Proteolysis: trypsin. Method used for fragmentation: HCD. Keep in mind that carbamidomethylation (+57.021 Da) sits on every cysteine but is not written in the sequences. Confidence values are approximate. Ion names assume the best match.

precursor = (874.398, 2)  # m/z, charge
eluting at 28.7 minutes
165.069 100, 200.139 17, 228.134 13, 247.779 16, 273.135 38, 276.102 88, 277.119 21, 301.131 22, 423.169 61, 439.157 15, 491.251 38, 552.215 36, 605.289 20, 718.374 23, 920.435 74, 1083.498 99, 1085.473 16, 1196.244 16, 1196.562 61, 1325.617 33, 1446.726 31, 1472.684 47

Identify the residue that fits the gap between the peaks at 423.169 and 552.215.
Gap: 129.046 | Match: glutamate (E) | Residue mass: 129.043

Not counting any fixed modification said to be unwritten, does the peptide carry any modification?
Modified: yes (oxidation on M1).

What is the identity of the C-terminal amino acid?
Lysine, K.

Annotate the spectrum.
491.25: y4; 605.29: y5; 718.37: y6; 920.44: y8; 1083.50: y9; 1196.56: y10; 1325.62: y11; 1472.68: y12; 276.10: b2; 423.17: b3; 552.22: b4; 200.14: LN-CO internal; 228.13: LN internal; 277.12: FE internal

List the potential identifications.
{"M(ox)QFELYSDLNSEQK": "almost certain"}

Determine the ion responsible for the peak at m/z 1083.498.
At m/z 1083.498: y9, corresponding to the last 9 residues (YSDLNSEQK), charge 1+.

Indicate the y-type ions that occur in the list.
y4, y5, y6, y8, y9, y10, y11 and y12.

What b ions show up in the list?
b2, b3 and b4.